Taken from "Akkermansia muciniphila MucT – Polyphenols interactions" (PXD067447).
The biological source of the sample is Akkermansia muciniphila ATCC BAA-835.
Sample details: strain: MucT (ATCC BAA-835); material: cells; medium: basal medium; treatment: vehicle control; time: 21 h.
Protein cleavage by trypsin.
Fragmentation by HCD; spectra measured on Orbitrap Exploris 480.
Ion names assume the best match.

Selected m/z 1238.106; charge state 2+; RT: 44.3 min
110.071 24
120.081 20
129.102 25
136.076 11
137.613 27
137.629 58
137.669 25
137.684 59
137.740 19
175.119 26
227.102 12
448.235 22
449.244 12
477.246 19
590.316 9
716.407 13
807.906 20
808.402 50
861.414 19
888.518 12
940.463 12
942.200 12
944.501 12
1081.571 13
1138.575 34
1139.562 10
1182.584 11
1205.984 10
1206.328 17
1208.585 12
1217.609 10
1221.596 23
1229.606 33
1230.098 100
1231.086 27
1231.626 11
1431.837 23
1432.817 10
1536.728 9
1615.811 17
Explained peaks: 175.12 y1, 448.24 y4, 940.46 y8, 1182.58 y10, 807.91 y13++, 861.41 b8, 1229.61 p-NH3++, 120.08 imm F, 136.08 imm Y
Proposed peptide: AENKFGVDFERIESLYEMAAR [fairly confident, 90%]
Mods: none; Chemical formula: C109H167N29O35S; Explained intensity: 20%; Cleavages seen: 5 of 20; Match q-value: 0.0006; From protein: Diaminopimelate decarboxylase (lysA, B2UQ22); Protein positions: 167-187; Species: Akkermansia muciniphila; Observed mass: 2474.197 Da; Order not fixed by the main ion series: A1-D8, F9-R11, I12-E13, S14-E17, M18-A20